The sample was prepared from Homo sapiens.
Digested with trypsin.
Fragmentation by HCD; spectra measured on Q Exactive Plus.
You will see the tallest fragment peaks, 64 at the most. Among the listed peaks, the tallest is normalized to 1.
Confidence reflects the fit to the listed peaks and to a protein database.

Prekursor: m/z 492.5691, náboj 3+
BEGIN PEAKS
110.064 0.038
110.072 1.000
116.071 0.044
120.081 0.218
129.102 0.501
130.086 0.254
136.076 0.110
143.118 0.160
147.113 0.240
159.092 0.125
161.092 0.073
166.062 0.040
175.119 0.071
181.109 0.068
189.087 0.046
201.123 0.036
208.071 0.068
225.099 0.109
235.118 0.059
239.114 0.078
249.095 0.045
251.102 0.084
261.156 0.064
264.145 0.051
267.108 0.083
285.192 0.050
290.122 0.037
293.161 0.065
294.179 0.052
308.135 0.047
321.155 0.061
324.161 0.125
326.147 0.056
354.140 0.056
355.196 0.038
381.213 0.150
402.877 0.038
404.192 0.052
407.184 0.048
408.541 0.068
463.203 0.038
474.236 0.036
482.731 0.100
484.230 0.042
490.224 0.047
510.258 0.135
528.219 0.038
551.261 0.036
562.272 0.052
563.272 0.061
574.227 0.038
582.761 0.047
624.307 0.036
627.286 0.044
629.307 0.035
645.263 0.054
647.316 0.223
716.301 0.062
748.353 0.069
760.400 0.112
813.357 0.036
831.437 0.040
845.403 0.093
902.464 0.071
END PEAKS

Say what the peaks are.
ion	m/z
immonium H	110.072
immonium F	120.081
y1-H2O	129.102
y1-NH3	130.086
y1	147.113
a2	161.092
b2	189.087
internal-SH	225.099
internal-HT	239.114
internal-HE	267.108
y2	294.179
b3-H2O	308.135
y5++	324.161
b3	326.147
internal-HES	354.140
y3	381.213
y4	510.258
b5	574.227
b11-H2O++	582.761
y5-H2O	629.307
b6	645.263
y5	647.316
b7	716.301
y6	760.400
y7	831.437
y8	902.464

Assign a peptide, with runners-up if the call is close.
* TSHTM[Oxidation]AAIHESFK, almost certain, 99%

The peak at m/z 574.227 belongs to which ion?
m/z 574.227, ion b5, the first 5 residues (TSHTM), charge 1+.

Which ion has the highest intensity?
Identity of m/z 110.072: immonium H - the immonium ion of histidine.

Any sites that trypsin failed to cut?
None were missed.